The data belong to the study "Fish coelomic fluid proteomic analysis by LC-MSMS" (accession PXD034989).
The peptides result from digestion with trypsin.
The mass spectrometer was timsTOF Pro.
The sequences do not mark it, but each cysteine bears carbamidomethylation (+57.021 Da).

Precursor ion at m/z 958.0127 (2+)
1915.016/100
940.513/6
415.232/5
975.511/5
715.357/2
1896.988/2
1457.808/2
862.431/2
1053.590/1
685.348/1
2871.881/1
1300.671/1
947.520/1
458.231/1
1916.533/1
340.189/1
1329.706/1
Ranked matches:
1. ALSADKEFIPEVSLPGNK (confidence 90%)
Precursor error: +0.5 ppm
Intensity explained: 97%
Cleavages seen: 7 of 17
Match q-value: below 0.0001
Protein: Prothrombin (f2, A0A8C9Y2Z2)
Precursor neutral mass: 1914.011 Da
Peak labels: 340.189 -> IPE internal, 415.232 -> y4, 458.231 -> b5, 685.348 -> b13-H2O 2+, 715.357 -> b7, 862.431 -> b8, 940.513 -> y9, 947.520 -> a9, 975.511 -> b9, 1053.590 -> y10, 1300.671 -> b12, 1329.706 -> y12, 1457.808 -> y13, 1915.016 -> prec